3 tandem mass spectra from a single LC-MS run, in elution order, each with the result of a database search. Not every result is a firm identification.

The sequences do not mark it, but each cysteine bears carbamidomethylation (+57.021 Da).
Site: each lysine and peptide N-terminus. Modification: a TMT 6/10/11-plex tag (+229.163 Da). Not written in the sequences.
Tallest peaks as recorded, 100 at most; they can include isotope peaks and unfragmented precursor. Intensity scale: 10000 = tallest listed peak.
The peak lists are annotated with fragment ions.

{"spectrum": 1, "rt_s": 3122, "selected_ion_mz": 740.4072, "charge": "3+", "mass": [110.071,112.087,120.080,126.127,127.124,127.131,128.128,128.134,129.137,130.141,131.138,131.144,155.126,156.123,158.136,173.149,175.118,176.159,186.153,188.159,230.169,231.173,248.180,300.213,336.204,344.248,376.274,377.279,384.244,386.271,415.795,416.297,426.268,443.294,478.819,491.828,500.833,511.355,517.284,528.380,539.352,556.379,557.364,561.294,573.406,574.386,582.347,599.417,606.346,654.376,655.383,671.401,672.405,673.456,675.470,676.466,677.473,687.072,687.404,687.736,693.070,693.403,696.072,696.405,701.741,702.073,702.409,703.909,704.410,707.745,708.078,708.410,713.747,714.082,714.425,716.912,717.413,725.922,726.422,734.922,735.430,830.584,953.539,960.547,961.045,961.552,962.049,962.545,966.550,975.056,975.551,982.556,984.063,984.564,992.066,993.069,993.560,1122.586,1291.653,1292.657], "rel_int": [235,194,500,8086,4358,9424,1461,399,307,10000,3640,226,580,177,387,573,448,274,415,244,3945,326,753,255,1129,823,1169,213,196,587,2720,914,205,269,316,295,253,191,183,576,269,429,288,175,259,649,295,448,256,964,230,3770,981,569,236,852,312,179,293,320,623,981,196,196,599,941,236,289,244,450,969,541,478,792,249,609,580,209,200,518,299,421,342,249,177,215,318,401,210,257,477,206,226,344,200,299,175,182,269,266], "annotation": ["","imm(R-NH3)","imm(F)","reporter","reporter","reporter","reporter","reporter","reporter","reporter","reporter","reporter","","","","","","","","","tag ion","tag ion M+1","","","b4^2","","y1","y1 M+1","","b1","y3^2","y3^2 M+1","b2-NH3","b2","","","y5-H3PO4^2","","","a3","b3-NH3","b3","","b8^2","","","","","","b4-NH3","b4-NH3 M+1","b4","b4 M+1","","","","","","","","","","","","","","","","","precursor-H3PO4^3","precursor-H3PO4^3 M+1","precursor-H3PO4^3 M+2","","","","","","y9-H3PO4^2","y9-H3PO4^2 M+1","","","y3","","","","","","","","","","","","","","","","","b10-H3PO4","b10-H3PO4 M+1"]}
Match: RGLN(+0.98)SSFET(+79.97)SPKK
Assignment confidence: probable, 90%
Other contenders: nothing close

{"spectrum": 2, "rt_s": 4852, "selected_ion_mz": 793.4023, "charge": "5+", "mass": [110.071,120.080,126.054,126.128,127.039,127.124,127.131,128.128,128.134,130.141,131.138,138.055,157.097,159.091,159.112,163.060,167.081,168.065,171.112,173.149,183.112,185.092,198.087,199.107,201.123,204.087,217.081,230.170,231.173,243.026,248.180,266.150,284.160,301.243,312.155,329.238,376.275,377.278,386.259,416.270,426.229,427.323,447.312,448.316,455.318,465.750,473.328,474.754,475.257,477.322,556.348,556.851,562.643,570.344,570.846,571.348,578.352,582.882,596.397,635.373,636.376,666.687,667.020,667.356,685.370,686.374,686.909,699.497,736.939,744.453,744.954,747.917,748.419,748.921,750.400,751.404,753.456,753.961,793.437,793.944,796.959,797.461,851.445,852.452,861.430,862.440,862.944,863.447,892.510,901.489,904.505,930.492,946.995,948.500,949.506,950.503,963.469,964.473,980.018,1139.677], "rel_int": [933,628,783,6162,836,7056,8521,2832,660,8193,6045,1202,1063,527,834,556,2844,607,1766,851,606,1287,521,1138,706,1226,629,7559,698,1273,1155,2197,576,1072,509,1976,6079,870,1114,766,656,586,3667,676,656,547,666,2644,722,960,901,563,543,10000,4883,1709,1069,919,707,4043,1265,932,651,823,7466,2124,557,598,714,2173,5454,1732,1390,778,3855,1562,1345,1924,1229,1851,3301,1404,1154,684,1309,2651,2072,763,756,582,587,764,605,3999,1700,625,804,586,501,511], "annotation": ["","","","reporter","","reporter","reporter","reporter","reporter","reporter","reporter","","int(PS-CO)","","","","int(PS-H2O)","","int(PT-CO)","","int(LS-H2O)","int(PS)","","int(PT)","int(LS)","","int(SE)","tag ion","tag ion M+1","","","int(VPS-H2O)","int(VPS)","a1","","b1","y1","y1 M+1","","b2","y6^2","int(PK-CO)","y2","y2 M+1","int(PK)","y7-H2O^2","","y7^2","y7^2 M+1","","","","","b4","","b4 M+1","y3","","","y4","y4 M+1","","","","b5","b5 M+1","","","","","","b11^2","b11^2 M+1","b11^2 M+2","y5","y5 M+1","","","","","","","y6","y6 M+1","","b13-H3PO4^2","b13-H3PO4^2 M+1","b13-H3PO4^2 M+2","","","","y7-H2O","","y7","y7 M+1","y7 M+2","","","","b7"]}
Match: VSGPDPKPGSNCS(+79.97)PAQSVLSEVPSVPTN(+0.98)GMAK
Assignment confidence: probable, 90%
Other contenders: nothing close

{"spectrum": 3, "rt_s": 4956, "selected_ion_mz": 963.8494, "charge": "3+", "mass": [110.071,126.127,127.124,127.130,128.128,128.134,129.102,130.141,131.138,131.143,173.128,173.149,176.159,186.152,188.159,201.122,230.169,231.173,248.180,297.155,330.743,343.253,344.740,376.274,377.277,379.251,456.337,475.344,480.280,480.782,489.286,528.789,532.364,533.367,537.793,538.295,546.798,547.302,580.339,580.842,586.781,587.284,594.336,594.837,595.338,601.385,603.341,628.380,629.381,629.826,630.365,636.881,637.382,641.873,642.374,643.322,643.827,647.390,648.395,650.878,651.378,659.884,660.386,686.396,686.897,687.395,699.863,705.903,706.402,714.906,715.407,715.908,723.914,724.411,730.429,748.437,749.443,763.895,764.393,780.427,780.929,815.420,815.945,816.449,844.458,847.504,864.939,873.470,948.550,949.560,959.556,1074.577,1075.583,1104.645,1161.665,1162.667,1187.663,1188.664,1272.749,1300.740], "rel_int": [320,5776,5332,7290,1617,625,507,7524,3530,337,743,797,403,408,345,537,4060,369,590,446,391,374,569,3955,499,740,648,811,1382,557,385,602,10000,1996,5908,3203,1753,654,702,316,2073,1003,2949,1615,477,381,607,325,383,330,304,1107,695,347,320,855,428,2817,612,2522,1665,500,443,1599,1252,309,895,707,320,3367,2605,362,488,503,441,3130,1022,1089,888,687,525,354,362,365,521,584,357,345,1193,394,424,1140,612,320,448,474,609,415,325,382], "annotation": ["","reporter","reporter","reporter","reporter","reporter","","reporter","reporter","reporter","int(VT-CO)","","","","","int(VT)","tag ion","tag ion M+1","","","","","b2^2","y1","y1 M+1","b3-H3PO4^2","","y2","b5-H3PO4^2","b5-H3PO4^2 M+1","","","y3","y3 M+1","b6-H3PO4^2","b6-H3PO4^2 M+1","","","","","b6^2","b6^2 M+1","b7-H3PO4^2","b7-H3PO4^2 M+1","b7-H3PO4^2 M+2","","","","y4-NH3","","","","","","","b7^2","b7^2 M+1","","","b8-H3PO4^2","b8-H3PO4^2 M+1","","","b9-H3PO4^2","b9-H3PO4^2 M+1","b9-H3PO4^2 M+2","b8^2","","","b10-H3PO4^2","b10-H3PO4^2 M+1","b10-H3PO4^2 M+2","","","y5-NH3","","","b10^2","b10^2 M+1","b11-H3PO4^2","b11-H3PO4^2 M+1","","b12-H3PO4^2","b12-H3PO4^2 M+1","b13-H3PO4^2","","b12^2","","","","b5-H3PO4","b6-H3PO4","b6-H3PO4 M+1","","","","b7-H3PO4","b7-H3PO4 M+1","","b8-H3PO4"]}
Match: TKS(+79.97)SDDLLAGMAGGVTVTNGVK at M+1
Assignment confidence: favoured, 80%
Other contenders: TKSS(+79.97)DDLLAGMAGGVTVTNGVK at M+1 (outside chance, 15%)
Too few site-determining ions to place the modification firmly.

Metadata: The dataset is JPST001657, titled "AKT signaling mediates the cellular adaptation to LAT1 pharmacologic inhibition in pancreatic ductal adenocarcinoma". Species sampled: Homo sapiens. The study asks how pancreatic cancer cells adapt to pharmacologic inhibition of the amino acid transporter LAT1. MIA PaCa-2 cells were treated with the LAT1 inhibitor JPH203, and a second experiment combined it with the AKT inhibitor MK-2206. Each experiment is one TMT-multiplexed set: the phosphoproteomics set was enriched by IMAC and run as several fractions, and the combination set was run as two runs. Enzyme used for proteolysis: trypsin. Data were collected on Q Exactive.